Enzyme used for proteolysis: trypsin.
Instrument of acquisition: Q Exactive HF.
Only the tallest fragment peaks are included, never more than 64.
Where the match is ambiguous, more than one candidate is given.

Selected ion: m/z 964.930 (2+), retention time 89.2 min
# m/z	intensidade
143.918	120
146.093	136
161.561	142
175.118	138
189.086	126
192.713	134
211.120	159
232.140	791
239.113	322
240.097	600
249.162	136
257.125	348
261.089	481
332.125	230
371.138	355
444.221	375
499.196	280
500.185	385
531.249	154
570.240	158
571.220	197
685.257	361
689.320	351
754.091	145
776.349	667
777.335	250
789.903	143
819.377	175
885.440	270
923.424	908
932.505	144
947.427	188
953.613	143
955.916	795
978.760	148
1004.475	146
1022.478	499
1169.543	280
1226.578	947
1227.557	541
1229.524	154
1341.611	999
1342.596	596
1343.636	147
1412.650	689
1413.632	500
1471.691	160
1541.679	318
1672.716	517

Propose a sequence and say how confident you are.
QQMEAN[Deamidated]GFVFSGTSPDGR, probable

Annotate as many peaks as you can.
y_1 175.118
TS internal 189.086
y_2 232.140
b_2-H2O 239.113
b_2-NH3 240.097
b_2 257.125
ME internal 261.089
MEA internal 332.125
b_3-NH3 371.138
y_4 444.221
b_4-H2O 499.196
b_4-NH3 500.185
y_5 531.249
b_5-H2O 570.240
b_5-NH3 571.220
b_6-H2O 685.257
y_7 689.320
y_8 776.349
y_9 923.424
parent-H2O++ 955.916
y_10-H2O 1004.475
y_10 1022.478
y_11 1169.543
y_12 1226.578
y_13 1341.611
y_14 1412.650
y_15 1541.679
y_16 1672.716